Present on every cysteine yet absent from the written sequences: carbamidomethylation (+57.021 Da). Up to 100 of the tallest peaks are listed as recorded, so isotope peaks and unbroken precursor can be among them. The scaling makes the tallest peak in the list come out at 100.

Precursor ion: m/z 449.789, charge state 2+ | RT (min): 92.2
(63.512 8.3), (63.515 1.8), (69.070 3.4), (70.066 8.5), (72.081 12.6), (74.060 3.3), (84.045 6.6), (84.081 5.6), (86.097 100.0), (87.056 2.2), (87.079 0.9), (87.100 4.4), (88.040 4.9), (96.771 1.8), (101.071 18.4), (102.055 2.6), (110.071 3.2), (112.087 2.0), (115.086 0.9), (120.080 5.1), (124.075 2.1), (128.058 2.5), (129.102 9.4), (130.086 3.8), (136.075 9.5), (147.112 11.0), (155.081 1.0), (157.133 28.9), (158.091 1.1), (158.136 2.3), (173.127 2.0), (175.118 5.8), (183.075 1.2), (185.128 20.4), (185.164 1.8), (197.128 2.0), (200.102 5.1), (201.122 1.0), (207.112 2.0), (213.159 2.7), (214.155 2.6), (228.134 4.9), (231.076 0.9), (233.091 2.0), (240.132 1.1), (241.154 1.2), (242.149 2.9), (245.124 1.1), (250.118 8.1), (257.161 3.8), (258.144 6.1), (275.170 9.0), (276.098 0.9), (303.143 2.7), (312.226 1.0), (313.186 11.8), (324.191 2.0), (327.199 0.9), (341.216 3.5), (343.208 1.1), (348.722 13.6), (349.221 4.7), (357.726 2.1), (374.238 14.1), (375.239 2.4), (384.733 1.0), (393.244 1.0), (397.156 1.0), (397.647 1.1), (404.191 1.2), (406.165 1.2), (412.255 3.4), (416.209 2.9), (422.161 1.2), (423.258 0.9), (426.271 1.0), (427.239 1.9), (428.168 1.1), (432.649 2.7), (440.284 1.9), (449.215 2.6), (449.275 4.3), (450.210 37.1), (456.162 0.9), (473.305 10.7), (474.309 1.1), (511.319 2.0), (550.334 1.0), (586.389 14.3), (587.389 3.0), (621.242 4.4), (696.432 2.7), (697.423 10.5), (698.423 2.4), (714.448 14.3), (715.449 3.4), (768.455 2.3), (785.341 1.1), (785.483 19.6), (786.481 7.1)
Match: IAQLVVQK, 0.99
Formula: C41H75N11O11
Share of listed intensity explained: 68%
Cleavages seen: 7 of 7
Stretches of unproven order: none
Peak annotations: 86.097: L/I immonium; 157.133: a2+; 185.128: b2+; 785.483: y7+; 101.071: Q immonium; 586.389: y5+; 714.448: y6+; 374.238: y3+; 72.081: V immonium; 313.186: b3+; 147.112: y1+; 473.305: y4+; 697.423: y6-NH3+; 129.102: y1-H2O+; 275.170: y2+; 786.481: y7+ isotope; 84.045: Q-NH3 immonium; 258.144: y2-NH3+; 84.081: K-NH3 immonium; 200.102: int. AQ; 228.134: int. VQ; 87.100: L/I immonium isotope; 257.161: y2-H2O+; 130.086: y1-NH3+; 341.216: int. QLV; 412.255: int. AQLV; 715.449: y6+ isotope; 587.389: y5+ isotope; 242.149: int. QL; 213.159: int. LV; 214.155: int. QL-CO; 698.423: y6-NH3+ isotope; 375.239: y3+ isotope; 158.136: a2+ isotope; 768.455: y7-NH3+; 357.726: y6++; 440.284: int. QLVV; 185.164: int. LV-CO; 474.309: y4+ isotope; 384.733: y7-NH3++; 426.271: b4+; 393.244: y7++; 312.226: int. LVV; 327.199: int. VVQ

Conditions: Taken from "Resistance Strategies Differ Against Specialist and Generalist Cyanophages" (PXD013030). Experimental condition: organism: Synechococcus; treatment: cyanophage infection. Digestion of the proteins employed trypsin. MS2 spectra: HCD, acquired on Q Exactive.